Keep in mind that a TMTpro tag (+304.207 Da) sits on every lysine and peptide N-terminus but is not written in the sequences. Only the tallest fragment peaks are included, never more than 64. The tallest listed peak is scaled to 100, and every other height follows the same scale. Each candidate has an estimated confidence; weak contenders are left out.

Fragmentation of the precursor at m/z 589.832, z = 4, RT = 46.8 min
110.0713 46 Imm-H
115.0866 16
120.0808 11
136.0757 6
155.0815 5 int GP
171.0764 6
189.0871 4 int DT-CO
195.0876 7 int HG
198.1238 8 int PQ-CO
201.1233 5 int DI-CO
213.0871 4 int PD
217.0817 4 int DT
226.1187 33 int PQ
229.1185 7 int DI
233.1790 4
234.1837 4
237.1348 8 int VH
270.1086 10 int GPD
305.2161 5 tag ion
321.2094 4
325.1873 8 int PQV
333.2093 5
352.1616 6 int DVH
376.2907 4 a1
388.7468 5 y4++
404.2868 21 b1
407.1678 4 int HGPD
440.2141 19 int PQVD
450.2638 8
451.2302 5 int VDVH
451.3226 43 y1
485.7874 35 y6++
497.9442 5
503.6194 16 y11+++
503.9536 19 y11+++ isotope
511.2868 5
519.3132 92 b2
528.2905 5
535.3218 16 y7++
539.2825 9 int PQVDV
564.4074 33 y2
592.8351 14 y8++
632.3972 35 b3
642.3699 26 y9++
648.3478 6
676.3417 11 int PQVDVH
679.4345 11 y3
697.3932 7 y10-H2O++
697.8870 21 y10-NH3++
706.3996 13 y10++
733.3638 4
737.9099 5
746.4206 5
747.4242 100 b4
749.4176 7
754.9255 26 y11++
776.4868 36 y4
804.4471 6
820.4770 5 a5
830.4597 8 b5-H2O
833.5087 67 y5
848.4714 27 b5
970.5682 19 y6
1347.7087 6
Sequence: VDIDTPQVDVHGPDLK
Estimated confidence: 99%
Cleavages seen: 15 of 15
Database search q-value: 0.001
Protein match: AHNAK nucleoprotein (Ahnak, E9Q616)

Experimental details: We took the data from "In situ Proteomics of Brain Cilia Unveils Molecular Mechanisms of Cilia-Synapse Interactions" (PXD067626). Species sampled: Mus musculus. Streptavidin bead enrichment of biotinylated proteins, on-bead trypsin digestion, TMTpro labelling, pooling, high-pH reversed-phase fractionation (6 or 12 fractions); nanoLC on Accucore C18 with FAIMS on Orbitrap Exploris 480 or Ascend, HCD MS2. The sample: extract: streptavidin-enriched biotinylated proteins; fraction: fraction 3. The protein sample was treated with trypsin for digestion. Ion dissociation was performed by HCD.